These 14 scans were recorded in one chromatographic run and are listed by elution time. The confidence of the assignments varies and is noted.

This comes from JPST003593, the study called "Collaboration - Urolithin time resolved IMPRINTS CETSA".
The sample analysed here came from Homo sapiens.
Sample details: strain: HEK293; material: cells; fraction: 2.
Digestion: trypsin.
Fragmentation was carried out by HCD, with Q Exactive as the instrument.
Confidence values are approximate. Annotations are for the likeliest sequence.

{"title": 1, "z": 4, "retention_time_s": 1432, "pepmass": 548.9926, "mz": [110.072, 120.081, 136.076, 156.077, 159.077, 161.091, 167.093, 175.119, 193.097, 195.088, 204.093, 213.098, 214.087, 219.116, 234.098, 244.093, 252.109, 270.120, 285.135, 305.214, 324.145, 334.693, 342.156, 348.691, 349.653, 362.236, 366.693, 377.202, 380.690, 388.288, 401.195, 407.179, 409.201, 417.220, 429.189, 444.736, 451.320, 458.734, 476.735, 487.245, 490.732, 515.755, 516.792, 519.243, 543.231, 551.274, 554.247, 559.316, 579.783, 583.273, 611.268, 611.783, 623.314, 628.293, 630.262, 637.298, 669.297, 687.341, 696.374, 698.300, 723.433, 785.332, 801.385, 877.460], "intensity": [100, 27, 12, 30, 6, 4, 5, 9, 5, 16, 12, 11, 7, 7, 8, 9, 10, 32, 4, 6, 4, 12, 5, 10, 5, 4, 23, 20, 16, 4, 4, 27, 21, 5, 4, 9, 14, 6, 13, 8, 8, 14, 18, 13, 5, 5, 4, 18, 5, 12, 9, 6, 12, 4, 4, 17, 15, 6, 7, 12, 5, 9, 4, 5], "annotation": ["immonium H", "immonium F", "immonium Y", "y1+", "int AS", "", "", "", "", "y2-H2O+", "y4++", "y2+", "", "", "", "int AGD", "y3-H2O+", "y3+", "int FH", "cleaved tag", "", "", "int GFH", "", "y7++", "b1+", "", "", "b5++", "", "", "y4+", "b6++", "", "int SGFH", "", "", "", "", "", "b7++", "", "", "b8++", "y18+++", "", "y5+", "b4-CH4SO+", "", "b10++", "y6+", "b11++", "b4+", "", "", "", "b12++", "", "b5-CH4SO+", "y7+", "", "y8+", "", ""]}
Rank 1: (tmtpro)-GM(ox)GGHGYGGAGDASSGFHGGH, almost certain
PTMs: a TMTpro tag on the N-terminus and oxidation on M2 | Precursor mass error: -0.1 ppm | Intensity explained: 65% | Residues the ladder does not order: M2-G3, G9-A10

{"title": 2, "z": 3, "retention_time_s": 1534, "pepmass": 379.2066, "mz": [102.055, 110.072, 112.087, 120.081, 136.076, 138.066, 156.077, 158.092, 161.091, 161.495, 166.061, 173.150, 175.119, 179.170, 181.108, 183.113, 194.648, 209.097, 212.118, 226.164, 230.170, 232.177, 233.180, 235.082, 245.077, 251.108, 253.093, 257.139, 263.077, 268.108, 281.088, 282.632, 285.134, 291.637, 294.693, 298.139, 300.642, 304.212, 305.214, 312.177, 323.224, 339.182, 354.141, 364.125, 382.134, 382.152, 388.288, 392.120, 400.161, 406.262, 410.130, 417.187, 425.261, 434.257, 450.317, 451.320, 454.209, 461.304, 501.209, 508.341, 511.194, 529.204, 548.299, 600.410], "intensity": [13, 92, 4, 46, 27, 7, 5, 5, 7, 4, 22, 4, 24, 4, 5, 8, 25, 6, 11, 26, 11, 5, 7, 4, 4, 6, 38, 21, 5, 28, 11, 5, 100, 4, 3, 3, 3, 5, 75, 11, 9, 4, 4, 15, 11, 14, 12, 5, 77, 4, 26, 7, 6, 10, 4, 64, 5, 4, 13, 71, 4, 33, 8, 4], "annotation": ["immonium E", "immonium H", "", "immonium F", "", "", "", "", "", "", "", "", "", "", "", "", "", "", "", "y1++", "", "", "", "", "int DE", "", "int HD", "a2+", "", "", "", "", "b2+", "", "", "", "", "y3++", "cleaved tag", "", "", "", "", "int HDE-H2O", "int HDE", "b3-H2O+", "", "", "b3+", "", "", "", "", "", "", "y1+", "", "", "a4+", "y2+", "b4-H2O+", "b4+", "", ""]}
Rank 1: FHDEVGK(tmtpro), highly likely
PTMs: a TMTpro tag on K7 | Precursor mass error: -1.3 ppm | Intensity explained: 65% | Residues the ladder does not order: F1-H2

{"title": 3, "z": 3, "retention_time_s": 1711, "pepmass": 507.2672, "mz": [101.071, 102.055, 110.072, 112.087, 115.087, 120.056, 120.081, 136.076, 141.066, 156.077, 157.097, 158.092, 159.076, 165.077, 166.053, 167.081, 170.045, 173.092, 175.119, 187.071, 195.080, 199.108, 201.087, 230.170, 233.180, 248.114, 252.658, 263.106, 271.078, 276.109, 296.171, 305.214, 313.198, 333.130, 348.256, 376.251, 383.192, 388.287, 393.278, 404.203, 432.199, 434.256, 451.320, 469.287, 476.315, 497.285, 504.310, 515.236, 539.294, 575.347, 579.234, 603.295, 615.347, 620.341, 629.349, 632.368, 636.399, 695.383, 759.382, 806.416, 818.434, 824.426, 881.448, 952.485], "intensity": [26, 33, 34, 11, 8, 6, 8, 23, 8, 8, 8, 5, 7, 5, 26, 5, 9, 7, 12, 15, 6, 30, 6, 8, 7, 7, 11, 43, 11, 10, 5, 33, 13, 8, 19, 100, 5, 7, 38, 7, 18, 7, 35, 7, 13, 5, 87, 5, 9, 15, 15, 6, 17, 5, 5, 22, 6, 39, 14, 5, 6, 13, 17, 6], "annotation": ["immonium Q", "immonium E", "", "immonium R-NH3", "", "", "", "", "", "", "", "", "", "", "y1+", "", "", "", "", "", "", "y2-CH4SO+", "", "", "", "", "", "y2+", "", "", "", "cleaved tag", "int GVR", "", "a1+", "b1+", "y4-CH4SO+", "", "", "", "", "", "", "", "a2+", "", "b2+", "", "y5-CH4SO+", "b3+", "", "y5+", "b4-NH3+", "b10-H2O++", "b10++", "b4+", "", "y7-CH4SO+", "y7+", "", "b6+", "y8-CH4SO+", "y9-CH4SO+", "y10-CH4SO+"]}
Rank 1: (tmtpro)-AQAGEGVRPSPM(ox), almost certain
PTMs: a TMTpro tag on the N-terminus and oxidation on M12 | Precursor mass error: +0.8 ppm | Intensity explained: 60% | Residues the ladder does not order: R8-S10

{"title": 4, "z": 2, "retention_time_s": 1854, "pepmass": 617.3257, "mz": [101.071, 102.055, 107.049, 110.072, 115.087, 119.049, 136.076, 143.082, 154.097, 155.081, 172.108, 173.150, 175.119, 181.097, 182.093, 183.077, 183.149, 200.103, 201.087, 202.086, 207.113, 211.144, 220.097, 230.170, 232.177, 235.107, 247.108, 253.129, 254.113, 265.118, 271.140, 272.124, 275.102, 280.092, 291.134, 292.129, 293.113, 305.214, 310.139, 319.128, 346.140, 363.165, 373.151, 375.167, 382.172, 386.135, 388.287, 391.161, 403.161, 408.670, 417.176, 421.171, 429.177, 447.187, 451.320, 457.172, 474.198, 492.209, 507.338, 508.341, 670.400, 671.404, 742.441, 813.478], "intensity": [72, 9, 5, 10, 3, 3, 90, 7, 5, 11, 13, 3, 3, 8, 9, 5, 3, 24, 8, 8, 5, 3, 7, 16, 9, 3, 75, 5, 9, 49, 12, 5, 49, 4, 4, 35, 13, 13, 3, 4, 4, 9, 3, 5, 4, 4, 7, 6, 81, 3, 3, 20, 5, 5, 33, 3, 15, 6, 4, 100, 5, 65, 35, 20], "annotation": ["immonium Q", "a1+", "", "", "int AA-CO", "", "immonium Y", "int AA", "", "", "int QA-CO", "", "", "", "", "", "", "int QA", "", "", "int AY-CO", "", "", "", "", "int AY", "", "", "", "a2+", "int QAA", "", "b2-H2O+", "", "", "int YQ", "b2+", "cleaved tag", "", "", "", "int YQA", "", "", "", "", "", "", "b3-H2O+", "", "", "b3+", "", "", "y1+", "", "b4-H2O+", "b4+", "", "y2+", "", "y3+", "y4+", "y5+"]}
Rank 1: EYQAAYGK(tmtpro), almost certain
PTMs: a TMTpro tag on K8 | Precursor mass error: +0.5 ppm | Intensity explained: 73% | Residues the ladder does not order: E1-Y2

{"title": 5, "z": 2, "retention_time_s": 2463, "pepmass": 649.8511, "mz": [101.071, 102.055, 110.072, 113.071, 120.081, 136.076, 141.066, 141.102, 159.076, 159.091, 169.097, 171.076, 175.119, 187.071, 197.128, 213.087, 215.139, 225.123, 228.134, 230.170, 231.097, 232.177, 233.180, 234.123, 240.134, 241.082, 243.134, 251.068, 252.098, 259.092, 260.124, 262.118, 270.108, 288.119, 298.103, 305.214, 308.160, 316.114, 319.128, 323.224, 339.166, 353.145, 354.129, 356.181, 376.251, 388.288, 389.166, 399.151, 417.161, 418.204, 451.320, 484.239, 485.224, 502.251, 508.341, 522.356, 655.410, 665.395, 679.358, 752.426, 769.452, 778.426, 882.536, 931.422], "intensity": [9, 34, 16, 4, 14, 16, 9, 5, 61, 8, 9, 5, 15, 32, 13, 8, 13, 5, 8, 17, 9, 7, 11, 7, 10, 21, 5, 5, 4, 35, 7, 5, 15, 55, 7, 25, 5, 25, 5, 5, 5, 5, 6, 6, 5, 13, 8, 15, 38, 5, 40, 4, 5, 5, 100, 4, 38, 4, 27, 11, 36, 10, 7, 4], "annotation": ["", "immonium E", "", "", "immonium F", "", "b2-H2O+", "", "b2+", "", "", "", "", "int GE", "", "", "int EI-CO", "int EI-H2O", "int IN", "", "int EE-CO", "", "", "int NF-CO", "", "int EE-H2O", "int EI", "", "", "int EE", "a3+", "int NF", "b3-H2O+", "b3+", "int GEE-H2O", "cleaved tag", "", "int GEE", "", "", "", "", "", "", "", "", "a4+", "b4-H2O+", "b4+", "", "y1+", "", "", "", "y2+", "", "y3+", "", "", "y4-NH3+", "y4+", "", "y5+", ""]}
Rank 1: TGEEINFGK(tmtpro), almost certain
PTMs: a TMTpro tag on K9 | Precursor mass error: +2.9 ppm | Intensity explained: 70% | Residues the ladder does not order: T1-G2

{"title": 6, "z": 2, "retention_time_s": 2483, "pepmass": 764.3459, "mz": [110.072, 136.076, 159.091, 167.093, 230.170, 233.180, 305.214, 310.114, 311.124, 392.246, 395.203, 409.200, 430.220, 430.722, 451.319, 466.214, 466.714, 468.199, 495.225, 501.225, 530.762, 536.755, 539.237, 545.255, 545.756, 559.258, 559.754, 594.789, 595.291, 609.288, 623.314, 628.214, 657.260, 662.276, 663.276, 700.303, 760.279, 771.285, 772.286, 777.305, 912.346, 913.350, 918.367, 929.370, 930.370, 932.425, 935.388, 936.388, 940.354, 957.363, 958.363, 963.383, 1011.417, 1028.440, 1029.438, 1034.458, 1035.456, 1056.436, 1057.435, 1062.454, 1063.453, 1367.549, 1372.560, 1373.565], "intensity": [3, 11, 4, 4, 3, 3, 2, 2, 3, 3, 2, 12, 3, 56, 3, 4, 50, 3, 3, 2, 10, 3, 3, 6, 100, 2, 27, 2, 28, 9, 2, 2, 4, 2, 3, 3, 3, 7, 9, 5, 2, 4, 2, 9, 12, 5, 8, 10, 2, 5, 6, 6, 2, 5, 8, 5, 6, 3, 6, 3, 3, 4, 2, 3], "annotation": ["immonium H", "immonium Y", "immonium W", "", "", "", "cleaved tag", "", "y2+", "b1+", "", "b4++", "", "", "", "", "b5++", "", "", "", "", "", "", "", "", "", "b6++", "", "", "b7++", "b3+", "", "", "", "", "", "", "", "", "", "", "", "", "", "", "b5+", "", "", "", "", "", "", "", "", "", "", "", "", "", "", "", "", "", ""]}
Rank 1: (tmtpro)-SC(cam)AH(cam)DWVYE, about even

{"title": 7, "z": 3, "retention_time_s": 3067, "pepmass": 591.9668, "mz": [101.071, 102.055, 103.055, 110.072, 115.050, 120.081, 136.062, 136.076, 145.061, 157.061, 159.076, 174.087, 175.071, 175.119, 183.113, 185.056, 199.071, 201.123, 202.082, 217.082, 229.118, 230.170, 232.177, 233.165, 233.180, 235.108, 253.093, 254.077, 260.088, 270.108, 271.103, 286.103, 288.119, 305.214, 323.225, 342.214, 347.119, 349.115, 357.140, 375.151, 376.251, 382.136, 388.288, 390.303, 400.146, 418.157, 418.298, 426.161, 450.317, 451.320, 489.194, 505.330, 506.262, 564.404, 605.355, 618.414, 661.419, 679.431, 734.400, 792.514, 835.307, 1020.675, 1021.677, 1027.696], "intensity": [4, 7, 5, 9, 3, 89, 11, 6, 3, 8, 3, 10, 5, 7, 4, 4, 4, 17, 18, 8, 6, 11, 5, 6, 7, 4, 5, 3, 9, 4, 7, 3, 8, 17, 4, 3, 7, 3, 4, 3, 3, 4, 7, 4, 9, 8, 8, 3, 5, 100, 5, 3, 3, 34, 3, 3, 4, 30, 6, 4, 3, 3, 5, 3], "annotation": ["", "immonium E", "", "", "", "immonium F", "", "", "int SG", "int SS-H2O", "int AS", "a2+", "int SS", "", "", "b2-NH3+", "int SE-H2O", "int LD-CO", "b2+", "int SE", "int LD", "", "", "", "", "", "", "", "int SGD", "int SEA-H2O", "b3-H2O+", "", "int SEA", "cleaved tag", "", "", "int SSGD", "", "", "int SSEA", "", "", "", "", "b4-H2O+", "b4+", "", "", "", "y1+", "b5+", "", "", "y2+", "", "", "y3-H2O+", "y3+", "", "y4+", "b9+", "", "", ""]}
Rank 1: NSSEASSGDFLDLK(tmtpro), almost certain
PTMs: a TMTpro tag on K14 | Precursor mass error: +1.8 ppm | Intensity explained: 71% | Residues the ladder does not order: N1-S2, S3-E4, S6-D9

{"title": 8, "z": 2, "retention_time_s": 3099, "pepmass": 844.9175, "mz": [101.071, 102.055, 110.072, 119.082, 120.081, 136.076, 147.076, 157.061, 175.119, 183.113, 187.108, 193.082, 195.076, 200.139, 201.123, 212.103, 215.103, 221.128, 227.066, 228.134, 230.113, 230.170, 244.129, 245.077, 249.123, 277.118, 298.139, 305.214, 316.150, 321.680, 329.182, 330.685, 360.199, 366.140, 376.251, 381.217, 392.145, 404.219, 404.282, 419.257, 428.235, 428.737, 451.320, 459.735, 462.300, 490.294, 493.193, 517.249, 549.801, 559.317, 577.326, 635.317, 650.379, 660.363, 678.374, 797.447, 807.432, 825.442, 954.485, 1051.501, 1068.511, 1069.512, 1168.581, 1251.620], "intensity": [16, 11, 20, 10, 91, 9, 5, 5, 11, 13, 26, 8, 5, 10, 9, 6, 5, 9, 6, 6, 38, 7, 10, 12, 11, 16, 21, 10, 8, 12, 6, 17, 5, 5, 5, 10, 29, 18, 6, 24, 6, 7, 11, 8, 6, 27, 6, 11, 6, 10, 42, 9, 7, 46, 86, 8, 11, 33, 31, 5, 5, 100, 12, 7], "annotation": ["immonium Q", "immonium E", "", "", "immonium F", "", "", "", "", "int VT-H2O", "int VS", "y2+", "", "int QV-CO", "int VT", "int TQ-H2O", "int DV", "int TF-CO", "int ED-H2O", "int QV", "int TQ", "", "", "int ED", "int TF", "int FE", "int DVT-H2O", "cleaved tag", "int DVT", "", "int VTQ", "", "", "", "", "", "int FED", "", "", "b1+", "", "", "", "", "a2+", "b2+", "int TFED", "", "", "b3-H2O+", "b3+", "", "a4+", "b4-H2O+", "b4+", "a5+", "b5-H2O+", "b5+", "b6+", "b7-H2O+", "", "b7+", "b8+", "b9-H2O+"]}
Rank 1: (tmtpro)-NASTFEDVTQVSS, almost certain
PTMs: a TMTpro tag on the N-terminus | Precursor mass error: -1.2 ppm | Intensity explained: 79% | Residues the ladder does not order: T9-V11

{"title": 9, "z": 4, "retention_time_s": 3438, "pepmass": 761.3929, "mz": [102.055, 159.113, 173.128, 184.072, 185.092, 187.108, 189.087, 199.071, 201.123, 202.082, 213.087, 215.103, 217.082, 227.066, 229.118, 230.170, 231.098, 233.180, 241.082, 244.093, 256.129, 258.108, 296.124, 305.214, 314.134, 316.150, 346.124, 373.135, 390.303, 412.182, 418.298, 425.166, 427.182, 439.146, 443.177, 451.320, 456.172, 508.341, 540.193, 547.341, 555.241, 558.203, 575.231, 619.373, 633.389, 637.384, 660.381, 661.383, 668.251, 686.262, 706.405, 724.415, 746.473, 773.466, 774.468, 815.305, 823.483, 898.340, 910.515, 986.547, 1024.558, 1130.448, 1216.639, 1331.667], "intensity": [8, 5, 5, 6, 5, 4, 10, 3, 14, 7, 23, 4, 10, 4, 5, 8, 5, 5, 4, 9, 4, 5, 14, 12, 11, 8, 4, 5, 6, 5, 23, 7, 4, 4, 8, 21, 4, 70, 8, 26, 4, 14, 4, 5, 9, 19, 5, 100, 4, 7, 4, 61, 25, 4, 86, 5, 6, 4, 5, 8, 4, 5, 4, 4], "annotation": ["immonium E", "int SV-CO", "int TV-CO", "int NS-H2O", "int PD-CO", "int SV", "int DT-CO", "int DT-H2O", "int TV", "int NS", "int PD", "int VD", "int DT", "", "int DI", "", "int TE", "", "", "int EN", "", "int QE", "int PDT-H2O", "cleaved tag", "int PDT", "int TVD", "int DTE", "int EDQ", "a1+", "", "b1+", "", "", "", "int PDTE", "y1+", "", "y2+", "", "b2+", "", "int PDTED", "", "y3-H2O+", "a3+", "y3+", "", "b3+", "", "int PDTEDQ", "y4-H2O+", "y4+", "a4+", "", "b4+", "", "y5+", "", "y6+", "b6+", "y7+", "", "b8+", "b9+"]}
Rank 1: (tmtpro)-LENLPDTEDQETVDINSVSEGK(tmtpro) selected as M+2, almost certain
PTMs: a TMTpro tag on the N-terminus and a TMTpro tag on K22 | Intensity explained: 89% | Residues the ladder does not order: P5-D6, T7-E8, Q10-I15

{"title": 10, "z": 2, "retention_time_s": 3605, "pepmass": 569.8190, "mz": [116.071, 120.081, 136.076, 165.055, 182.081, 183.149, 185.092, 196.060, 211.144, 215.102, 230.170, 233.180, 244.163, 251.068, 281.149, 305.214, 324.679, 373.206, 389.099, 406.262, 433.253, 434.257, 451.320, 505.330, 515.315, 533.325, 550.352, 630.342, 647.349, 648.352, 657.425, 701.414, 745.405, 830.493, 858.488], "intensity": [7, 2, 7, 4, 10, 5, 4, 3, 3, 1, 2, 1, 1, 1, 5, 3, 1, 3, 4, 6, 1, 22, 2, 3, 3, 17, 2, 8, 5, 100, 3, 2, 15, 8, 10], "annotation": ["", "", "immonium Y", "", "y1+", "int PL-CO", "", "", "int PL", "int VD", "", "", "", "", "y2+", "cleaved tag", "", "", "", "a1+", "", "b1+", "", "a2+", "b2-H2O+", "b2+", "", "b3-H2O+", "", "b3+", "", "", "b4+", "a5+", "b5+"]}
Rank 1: (tmtpro)-EVDPLVY, almost certain
PTMs: a TMTpro tag on the N-terminus | Precursor mass error: -0.7 ppm | Intensity explained: 83% | Residues the ladder does not order: none

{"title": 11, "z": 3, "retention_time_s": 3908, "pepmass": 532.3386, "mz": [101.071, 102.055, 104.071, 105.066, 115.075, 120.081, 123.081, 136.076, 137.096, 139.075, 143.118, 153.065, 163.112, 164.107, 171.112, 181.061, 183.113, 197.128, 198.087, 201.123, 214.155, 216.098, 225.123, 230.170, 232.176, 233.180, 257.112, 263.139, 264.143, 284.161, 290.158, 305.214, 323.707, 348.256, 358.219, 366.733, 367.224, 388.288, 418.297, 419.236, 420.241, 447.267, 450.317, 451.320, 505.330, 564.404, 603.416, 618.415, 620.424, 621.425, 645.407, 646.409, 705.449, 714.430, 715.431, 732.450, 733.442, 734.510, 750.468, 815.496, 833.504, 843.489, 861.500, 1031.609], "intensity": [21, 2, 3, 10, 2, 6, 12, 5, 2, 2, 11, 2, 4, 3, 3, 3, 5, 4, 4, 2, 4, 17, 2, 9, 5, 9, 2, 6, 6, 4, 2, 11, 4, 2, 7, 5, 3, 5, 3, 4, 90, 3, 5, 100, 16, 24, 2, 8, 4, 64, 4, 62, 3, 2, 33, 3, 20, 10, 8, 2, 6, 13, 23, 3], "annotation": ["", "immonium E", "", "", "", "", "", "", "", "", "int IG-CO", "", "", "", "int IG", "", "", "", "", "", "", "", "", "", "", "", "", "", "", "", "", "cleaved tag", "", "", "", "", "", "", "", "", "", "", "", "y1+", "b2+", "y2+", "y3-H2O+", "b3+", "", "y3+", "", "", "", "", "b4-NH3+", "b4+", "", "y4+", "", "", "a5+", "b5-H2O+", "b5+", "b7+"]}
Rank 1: (tmtpro)-SIINEIGIK(tmtpro), almost certain
PTMs: a TMTpro tag on the N-terminus and a TMTpro tag on K9 | Precursor mass error: -0.7 ppm | Intensity explained: 46% | Residues the ladder does not order: S1-I2

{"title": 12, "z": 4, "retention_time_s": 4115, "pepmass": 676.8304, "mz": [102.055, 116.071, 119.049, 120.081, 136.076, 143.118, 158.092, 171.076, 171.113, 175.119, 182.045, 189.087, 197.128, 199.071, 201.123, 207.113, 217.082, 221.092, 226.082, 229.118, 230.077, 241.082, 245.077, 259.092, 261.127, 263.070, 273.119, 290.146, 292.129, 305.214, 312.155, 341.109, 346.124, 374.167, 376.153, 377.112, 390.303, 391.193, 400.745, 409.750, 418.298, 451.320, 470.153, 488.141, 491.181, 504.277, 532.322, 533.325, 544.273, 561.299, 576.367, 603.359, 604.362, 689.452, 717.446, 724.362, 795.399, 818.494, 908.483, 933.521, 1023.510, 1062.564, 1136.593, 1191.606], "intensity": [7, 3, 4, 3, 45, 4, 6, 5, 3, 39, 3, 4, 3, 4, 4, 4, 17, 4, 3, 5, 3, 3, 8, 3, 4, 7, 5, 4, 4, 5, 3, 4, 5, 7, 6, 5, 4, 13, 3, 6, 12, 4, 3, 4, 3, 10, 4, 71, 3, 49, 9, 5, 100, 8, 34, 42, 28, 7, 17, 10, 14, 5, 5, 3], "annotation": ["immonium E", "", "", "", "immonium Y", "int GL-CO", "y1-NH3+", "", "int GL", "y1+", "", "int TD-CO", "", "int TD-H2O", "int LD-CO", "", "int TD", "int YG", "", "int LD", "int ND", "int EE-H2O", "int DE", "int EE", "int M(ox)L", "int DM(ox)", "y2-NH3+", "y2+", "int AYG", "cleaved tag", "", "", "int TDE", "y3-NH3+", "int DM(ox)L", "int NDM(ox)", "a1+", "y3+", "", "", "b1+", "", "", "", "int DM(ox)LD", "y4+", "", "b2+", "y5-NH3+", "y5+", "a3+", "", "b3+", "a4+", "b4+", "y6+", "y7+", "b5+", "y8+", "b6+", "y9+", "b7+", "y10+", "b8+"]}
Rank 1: (tmtpro)-LDAITDEENDM(ox)LDLAYGLTDR selected as M+1, almost certain
PTMs: a TMTpro tag on the N-terminus and oxidation on M11 | Intensity explained: 91% | Residues the ladder does not order: N9-M11

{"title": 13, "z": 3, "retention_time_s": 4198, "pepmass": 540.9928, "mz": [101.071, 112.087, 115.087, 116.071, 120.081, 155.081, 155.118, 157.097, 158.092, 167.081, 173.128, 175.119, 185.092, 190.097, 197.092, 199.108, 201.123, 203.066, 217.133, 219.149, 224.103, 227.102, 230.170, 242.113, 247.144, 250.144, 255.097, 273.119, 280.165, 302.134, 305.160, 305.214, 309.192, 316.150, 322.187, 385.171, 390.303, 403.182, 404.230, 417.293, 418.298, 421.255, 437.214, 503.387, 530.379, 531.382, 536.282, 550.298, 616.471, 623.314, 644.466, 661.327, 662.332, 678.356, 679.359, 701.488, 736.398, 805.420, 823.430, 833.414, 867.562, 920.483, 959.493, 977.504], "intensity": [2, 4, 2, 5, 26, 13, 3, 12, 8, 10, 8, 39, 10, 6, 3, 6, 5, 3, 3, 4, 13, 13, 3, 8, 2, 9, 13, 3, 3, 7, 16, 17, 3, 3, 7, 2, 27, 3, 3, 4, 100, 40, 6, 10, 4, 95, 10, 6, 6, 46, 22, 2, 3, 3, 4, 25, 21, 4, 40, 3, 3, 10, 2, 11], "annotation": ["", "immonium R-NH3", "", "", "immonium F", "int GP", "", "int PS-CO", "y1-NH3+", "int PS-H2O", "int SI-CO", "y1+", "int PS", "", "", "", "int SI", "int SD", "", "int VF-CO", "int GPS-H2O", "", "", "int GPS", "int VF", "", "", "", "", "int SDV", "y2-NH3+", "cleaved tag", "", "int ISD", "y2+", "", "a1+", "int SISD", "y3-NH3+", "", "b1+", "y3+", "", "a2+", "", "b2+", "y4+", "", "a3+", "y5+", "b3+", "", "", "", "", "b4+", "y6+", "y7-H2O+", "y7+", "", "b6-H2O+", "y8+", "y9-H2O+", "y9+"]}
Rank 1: (tmtpro)-LLLGPSISDVFR, almost certain
PTMs: a TMTpro tag on the N-terminus | Precursor mass error: -0.3 ppm | Intensity explained: 86% | Residues the ladder does not order: none

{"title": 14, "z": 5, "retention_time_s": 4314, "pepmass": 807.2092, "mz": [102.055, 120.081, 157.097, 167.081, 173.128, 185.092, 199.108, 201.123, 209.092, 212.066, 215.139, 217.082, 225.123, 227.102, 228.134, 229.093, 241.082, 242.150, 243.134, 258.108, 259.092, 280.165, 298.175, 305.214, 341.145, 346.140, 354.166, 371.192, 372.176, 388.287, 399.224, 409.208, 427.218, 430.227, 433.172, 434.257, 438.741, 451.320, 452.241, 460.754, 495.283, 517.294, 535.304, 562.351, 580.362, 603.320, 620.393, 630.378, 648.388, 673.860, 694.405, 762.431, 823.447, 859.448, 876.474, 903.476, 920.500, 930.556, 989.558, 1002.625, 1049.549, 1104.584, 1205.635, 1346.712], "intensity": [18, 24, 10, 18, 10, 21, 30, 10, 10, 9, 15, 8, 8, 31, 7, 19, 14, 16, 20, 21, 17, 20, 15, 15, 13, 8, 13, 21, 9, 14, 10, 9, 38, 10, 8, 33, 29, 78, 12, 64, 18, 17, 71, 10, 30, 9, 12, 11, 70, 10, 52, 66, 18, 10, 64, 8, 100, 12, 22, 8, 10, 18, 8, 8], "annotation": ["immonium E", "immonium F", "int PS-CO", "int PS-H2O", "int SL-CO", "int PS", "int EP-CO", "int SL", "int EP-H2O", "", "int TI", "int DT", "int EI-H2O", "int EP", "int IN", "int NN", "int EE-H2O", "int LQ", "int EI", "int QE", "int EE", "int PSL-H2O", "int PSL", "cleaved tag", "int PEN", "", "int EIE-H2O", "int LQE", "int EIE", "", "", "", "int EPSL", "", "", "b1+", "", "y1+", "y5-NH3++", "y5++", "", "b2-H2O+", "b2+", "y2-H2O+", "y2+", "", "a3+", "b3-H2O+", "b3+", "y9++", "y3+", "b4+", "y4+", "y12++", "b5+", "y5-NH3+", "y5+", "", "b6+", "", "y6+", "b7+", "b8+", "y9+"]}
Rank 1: (tmtpro)-ETINNLDTSSSDFTILQEIEEPSLEPENEK(tmtpro) selected as M+2, almost certain
PTMs: a TMTpro tag on the N-terminus and a TMTpro tag on K30 | Intensity explained: 90% | Residues the ladder does not order: S9-E18, I19-E21, P22-L24